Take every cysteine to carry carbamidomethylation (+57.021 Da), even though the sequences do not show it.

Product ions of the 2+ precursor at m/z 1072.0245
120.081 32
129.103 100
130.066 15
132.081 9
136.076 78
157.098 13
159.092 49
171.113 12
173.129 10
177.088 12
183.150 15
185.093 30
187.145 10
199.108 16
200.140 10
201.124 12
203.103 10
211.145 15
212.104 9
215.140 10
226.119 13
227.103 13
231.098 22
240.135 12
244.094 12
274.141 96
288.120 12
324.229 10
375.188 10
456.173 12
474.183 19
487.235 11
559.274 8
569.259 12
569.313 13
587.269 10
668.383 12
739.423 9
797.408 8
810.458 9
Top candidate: TEGADIPIIGGMVAAWADTPSA (prob. 0.90)
Elemental formula: C94H147N23O32S
Error: +1.9 ppm
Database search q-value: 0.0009
Observed mass: 2142.034 Da
Termini: one end was not made by the enzyme
Labelled peaks:
120.081 32 ?
129.103 100 ?
130.066 15 ?
132.081 9 ?
136.076 78 ?
157.098 13 ?
159.092 49 Imm-W
171.113 12 ?
173.129 10 ?
177.088 12 y2
183.150 15 ?
185.093 30 ?
187.145 10 ?
199.108 16 ?
200.140 10 ?
201.124 12 ?
203.103 10 a2
211.145 15 ?
212.104 9 ?
215.140 10 ?
226.119 13 ?
227.103 13 ?
231.098 22 b2
240.135 12 ?
244.094 12 internal GAD
274.141 96 y3
288.120 12 b3
324.229 10 internal IPI
375.188 10 y4
456.173 12 b5-H2O
474.183 19 b5
487.235 11 ?
559.274 8 a6
569.259 12 b6-H2O
569.313 13 internal PIIGGM
587.269 10 b6
668.383 12 ?
739.423 9 ?
797.408 8 b8
810.458 9 ?

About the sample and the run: Protein digestion was performed with trypsin. Fragment spectra were generated by HCD and measured on Orbitrap Fusion Lumos.